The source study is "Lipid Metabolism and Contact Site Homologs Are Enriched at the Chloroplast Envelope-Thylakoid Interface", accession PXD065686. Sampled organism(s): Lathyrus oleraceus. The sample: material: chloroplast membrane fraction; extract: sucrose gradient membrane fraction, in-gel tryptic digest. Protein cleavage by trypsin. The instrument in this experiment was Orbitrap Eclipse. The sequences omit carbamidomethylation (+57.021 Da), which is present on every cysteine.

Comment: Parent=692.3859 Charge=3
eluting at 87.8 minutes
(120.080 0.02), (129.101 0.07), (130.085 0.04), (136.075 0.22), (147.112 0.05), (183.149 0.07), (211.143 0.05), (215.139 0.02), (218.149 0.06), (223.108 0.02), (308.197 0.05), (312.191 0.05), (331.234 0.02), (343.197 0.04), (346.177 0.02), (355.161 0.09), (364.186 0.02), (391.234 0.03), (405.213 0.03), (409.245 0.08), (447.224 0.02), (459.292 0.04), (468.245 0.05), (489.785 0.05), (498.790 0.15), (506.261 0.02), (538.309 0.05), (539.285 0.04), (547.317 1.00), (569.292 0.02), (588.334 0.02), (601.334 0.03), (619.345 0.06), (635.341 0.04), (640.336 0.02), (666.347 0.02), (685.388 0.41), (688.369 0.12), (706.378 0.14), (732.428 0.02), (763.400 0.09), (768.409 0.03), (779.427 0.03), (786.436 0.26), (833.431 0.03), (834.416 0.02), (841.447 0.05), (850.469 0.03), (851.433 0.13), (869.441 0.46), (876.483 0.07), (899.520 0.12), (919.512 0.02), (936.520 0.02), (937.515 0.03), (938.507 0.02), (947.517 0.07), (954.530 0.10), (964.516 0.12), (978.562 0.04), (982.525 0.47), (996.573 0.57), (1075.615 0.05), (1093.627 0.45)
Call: KFETLSYLPPLTPEQLAK (high, 99%)
Mods: none; Elemental formula: C98H155N21O28; Intensity explained: 91%; Bonds covered: 15 of 17; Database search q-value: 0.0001; From protein: Ribulose bisphosphate carboxylase small subunit, chloroplastic (RBCS, A0A9D5BGR9); Organism: Pisum sativum; Precursor neutral mass: 2074.136 Da
Peak identities: 147.112 = y1, 218.149 = y2, 331.234 = y3, 459.292 = y4, 588.334 = y5, 685.388 = y6, 343.197 = y6²⁺, 786.436 = y7, 899.520 = y8, 996.573 = y9, 498.790 = y9²⁺, 1093.627 = y10, 547.317 = y10²⁺, 405.213 = b3, 506.261 = b4, 619.345 = b5, 706.378 = b6, 869.441 = b7, 982.525 = b8, 129.101 = y1-H2O, 130.085 = y1-NH3, 978.562 = y9-H2O, 489.785 = y9-H2O²⁺, 1075.615 = y10-H2O, 538.309 = y10-H2O²⁺, 601.334 = b5-H2O, 688.369 = b6-H2O, 851.433 = b7-H2O, 964.516 = b8-H2O, 841.447 = a7, 954.530 = a8, 183.149 = LP-CO internal, 211.143 = LP internal, 215.139 = TL internal, 308.197 = LPP internal, 312.191 = PLT internal, 346.177 = LSY-H2O internal, 355.161 = PEQ internal, 364.186 = LSY internal, 409.245 = PPLT internal, 468.245 = PEQL internal, 539.285 = PEQLA internal, 635.341 = PPLTPE internal, 666.347 = PLTPEQ internal, 120.080 = immonium F, 136.075 = immonium Y